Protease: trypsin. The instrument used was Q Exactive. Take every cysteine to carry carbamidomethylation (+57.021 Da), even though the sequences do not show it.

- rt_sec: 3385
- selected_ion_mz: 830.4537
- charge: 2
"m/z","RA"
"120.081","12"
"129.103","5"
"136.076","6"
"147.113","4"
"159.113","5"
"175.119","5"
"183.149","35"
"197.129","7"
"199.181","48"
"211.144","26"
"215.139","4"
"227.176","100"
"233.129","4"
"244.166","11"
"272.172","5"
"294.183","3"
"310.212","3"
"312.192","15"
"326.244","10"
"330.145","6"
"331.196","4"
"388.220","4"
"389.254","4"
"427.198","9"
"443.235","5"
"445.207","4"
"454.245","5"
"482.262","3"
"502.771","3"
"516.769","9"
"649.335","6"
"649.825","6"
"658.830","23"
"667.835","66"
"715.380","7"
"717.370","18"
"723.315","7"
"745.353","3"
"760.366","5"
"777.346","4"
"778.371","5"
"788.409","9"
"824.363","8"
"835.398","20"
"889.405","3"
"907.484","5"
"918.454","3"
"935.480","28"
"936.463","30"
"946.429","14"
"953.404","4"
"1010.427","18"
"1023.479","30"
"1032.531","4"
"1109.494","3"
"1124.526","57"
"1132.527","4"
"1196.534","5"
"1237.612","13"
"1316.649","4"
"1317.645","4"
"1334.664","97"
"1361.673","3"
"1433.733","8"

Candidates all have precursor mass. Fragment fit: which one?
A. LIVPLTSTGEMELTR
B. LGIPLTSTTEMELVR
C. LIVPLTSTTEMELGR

Option A. b and y ion matches: 14 for A, 1 for B and 12 for C.

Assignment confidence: near certain, 99%
Annotation:
| m/z | ion |
|---|---|
| 175.119 | y1 |
| 183.149 | int(PL-28) |
| 197.129 | int(VP) |
| 199.181 | a2 |
| 211.144 | int(PL) |
| 215.139 | int(LT) |
| 227.176 | b2 |
| 294.183 | int(PLT-18) |
| 310.212 | int(IVP) |
| 312.192 | int(PLT) |
| 326.244 | b3 |
| 389.254 | y3 |
| 649.335 | y5 |
| 658.830 | y12-18(2+) |
| 667.835 | y12(2+) |
| 717.370 | y13(2+) |
| 760.366 | y6-18 |
| 778.371 | y6 |
| 835.398 | y7 |
| 1023.479 | y9 |
| 1124.526 | y10 |
| 1237.612 | y11 |
| 1316.649 | y12-18 |
| 1317.645 | y12-17 |
| 1334.664 | y12 |
| 1433.733 | y13 |
Probably co-isolated: FLLHYNFPPYSVGETGM(ox)MGSPK, charge 3, m/z 830.06; its peaks: y1 147.113, y2 244.166, y3 331.196, y4 388.220, y7 723.315, b6 788.409, y8 824.363, b7 935.480, y9 953.404, y10 1010.427, b8 1032.531, y11 1109.494, y12 1196.534